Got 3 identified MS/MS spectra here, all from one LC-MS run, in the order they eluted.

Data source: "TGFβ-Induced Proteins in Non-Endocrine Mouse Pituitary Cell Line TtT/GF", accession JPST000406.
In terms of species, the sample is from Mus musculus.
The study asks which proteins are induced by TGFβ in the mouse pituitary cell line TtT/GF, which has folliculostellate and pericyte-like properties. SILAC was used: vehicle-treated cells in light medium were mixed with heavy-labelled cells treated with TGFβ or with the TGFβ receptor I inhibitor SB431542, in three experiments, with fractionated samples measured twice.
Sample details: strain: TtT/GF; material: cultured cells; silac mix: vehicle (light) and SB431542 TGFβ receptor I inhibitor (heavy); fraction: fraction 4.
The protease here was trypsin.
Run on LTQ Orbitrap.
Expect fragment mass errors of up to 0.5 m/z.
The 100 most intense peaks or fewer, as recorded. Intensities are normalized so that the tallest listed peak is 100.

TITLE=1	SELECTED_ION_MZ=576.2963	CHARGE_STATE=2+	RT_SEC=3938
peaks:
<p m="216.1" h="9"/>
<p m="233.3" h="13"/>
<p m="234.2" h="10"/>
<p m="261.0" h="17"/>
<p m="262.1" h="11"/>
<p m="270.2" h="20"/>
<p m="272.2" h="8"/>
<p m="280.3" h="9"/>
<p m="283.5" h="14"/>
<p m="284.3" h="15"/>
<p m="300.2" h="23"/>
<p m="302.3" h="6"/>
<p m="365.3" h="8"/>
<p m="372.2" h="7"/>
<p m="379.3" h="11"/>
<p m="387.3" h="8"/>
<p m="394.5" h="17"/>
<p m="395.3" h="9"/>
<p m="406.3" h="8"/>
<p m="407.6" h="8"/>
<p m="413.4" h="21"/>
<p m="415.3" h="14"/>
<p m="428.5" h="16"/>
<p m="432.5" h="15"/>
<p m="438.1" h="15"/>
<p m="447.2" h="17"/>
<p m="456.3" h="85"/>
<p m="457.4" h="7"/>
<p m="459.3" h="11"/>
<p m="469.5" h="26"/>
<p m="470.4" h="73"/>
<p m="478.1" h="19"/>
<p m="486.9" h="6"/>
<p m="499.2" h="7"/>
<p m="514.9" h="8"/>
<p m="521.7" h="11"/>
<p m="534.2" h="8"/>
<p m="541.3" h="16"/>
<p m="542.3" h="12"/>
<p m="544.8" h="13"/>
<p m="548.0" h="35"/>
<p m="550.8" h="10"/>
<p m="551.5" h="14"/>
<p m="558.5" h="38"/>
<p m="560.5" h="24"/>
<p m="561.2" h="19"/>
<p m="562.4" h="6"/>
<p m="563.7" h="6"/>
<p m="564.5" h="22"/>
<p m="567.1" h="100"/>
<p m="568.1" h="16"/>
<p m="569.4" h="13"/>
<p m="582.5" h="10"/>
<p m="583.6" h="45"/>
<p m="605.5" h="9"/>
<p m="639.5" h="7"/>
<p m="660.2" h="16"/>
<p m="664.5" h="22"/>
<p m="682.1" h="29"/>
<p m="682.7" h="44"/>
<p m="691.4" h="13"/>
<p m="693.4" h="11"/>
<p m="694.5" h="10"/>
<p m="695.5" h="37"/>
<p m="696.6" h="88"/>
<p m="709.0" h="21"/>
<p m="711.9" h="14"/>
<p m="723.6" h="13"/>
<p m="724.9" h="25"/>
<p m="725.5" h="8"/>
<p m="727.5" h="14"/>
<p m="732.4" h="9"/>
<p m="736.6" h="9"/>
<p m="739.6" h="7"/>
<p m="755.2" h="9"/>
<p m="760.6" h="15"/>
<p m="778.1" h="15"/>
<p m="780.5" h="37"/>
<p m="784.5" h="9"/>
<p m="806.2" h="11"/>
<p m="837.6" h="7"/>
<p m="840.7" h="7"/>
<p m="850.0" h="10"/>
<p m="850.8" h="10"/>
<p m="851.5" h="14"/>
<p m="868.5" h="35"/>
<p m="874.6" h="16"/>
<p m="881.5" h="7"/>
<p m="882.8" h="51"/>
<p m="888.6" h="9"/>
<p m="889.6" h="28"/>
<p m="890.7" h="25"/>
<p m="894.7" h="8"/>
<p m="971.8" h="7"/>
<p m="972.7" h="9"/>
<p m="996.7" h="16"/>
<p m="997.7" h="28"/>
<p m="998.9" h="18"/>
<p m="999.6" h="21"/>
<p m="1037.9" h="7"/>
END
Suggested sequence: GPDWILGEMK(+6) 0.99
Theoretical neutral mass: 1150.5788 Da
Bond coverage: 9 of 9
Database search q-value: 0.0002
Explained peaks:
* 567.1 = precursor-H2O++
* 696.6 = y6
* 456.3 = b4
* 470.4 = y4
* 882.8 = y7
* 583.6 = y5
* 682.7 = b6
* 868.5 = b8
* 548.0 = y9++
* 997.7 = y8
* 664.5 = b6-H2O
* 413.4 = y3
* 999.6 = b9
* 270.2 = b3
* 998.9 = y8 M+1
* 284.3 = y2
* 569.4 = b5
* 739.6 = b7
* 840.7 = a8
* 457.4 = b4 M+1

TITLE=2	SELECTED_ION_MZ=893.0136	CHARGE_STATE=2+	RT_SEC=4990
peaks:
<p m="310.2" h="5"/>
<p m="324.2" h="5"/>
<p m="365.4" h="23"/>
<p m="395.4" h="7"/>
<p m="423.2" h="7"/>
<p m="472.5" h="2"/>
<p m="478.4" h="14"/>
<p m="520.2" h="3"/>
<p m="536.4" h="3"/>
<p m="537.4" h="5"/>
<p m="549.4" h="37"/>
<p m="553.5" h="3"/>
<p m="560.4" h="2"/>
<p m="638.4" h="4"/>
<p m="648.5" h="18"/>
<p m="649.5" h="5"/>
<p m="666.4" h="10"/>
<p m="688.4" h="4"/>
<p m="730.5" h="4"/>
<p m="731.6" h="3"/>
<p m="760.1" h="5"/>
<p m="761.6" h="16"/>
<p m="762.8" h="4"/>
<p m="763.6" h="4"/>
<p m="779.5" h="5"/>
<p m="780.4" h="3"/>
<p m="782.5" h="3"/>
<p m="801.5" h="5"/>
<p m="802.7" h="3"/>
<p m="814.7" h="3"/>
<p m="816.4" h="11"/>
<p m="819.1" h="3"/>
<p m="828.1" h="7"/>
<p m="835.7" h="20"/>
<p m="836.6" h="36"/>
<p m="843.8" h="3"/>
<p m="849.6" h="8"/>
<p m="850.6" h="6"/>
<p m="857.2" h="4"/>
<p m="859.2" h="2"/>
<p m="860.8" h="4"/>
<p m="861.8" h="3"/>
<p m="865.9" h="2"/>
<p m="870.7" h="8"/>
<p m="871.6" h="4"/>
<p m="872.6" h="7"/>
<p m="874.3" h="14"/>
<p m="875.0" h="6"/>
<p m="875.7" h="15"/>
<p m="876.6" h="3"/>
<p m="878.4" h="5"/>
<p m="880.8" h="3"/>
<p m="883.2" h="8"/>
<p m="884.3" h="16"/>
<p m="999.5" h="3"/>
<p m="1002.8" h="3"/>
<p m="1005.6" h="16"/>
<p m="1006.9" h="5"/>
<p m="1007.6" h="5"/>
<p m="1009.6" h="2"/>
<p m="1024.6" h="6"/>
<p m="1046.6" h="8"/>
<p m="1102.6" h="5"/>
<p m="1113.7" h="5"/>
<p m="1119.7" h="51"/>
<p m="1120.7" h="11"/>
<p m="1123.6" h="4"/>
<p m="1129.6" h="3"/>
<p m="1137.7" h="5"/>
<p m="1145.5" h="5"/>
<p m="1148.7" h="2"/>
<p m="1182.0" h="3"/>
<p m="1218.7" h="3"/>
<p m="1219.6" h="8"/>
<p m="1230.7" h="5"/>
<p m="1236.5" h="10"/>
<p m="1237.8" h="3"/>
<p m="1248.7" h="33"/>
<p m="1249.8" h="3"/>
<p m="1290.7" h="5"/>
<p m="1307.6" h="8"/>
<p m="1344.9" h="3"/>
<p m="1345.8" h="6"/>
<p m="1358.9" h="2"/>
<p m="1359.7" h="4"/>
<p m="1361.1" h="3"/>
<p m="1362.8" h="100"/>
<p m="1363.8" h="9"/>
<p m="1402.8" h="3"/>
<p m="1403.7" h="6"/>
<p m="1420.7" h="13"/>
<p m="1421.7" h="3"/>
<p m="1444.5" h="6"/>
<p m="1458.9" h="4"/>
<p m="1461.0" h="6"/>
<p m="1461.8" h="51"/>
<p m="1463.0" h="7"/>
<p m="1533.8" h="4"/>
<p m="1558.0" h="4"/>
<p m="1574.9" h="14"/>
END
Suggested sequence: LPIVNENDELVAIIAR(+6) 0.99
Theoretical neutral mass: 1784.0139 Da
Bond coverage: 12 of 15
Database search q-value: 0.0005
Explained peaks:
* 1362.8 = y12
* 1461.8 = y13
* 1119.7 = y10
* 549.4 = y5
* 836.6 = y15++
* 1248.7 = y11
* 365.4 = y3
* 648.5 = y6
* 884.3 = precursor-H2O++
* 761.6 = y7
* 1005.6 = y9
* 478.4 = y4
* 1574.9 = y14
* 1420.7 = b13
* 1120.7 = y10 M+1
* 1236.5 = b11
* 666.4 = b6
* 1363.8 = y12 M+1
* 1219.6 = b11-NH3
* 1307.6 = b12
* 872.6 = y8-H2O
* 395.4 = a4
* 1463.0 = y13 M+1
* 1403.7 = b13-NH3
* 1024.6 = b9
* 1345.8 = y12-NH3
* 1230.7 = y11-H2O
* 1290.7 = b12-NH3
* 537.4 = b5
* 324.2 = b3
* 1137.7 = b10
* 878.4 = b8-NH3
* 762.8 = y7 M+1
* 1558.0 = y14-NH3
* 638.4 = a6
* 1402.8 = b13-H2O
* 1421.7 = b13 M+1
* 1218.7 = b11-H2O
* 1249.8 = y11 M+1
* 560.4 = y10++

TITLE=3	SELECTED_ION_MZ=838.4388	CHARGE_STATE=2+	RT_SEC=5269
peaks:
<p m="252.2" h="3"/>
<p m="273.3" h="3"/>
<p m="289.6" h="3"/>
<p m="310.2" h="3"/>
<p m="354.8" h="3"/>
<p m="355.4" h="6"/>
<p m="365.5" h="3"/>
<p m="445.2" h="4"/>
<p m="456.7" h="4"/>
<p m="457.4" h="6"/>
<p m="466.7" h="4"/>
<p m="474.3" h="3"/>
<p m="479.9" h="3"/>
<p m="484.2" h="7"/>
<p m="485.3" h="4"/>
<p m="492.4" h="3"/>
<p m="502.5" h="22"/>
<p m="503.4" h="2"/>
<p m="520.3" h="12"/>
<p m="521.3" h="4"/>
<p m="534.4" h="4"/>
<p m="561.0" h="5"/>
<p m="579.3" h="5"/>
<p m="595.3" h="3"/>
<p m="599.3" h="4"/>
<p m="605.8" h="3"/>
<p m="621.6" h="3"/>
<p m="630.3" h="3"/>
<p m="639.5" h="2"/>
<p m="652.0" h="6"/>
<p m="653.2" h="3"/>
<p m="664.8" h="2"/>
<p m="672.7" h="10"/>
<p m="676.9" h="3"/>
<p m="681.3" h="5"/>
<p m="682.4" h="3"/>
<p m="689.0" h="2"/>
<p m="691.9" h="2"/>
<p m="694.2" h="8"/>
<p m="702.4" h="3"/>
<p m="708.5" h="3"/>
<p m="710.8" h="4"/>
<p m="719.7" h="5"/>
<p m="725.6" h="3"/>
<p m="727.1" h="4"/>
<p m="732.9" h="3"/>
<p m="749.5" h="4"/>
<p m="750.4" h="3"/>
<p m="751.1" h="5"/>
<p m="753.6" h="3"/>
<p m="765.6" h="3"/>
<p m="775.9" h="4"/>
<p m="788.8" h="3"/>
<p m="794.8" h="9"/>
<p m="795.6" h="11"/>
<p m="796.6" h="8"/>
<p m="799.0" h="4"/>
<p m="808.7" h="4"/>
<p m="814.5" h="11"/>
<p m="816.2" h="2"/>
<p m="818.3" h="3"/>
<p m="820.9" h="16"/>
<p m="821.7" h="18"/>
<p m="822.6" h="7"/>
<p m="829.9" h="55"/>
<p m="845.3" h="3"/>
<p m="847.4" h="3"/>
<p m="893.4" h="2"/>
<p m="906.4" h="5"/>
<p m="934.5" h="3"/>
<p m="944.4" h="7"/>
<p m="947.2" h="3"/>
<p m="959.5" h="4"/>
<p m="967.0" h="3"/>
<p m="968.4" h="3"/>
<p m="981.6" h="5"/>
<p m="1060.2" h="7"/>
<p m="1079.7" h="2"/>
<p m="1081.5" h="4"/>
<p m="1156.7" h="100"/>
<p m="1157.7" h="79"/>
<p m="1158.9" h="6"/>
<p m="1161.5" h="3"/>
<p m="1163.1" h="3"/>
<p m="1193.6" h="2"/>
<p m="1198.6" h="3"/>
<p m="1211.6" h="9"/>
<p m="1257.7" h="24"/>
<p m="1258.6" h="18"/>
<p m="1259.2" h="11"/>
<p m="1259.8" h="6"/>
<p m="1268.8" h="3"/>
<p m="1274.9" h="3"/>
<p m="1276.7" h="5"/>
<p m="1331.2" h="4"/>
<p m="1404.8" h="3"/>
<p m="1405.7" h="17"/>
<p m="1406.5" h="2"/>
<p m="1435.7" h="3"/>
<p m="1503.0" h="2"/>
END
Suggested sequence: TGLFTPDMAFETIVK(+6) 0.99
Theoretical neutral mass: 1674.8634 Da
Bond coverage: 7 of 14
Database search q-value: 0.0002
Explained peaks:
* 1156.7 = y10
* 1157.7 = y10 M+1
* 1257.7 = y11
* 502.5 = b5-H2O
* 1258.6 = y11 M+1
* 520.3 = b5
* 795.6 = y7-H2O
* 694.2 = y12-H2O++
* 521.3 = b5 M+1
* 1081.5 = b10
* 599.3 = b6-H2O
* 492.4 = a5
* 252.2 = y2
* 1404.8 = y12
* 595.3 = y5
* 934.5 = b9
* 365.5 = y3
* 503.4 = b5-H2O M+1